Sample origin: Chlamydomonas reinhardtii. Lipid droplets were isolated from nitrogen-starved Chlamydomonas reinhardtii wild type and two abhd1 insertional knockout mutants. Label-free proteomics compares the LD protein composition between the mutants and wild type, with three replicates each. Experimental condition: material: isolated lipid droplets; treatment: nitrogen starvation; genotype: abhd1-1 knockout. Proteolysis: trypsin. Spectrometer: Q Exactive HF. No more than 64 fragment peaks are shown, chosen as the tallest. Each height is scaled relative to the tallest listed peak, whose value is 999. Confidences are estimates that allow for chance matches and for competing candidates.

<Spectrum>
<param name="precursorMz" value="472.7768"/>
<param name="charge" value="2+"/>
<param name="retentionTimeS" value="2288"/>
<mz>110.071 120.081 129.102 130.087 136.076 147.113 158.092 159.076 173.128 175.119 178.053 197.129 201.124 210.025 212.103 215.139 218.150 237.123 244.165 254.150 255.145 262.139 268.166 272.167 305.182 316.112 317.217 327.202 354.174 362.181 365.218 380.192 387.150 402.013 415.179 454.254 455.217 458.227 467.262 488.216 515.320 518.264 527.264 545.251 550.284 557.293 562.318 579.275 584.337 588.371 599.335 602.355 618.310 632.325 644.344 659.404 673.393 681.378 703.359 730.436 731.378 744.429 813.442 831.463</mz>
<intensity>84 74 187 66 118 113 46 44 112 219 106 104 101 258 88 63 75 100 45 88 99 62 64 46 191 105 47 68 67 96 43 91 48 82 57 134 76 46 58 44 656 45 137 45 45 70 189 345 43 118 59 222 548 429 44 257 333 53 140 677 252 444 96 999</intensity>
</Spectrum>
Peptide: LSAASPLTGK - 90%
Precursor error: +5.5 ppm
Intensity explained: 37%
Backbone bonds with an ion: 7 of 9
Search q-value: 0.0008
Source protein: Uncharacterized protein (CHLRE_09g405500v5, A0A2K3DF70)
Termini: one end was not made by the enzyme
Residues whose order the peaks leave open: P6-L7, T8-G9
Explained peaks: 129.102 y1-H2O, 130.087 y1-NH3, 147.113 y1, 173.128 a2, 201.124 b2, 244.165 a3, 254.150 b3-H2O, 305.182 y3, 515.320 y5, 584.337 y6-H2O, 602.355 y6, 673.393 y7, 744.429 y8, 813.442 y9-H2O, 831.463 y9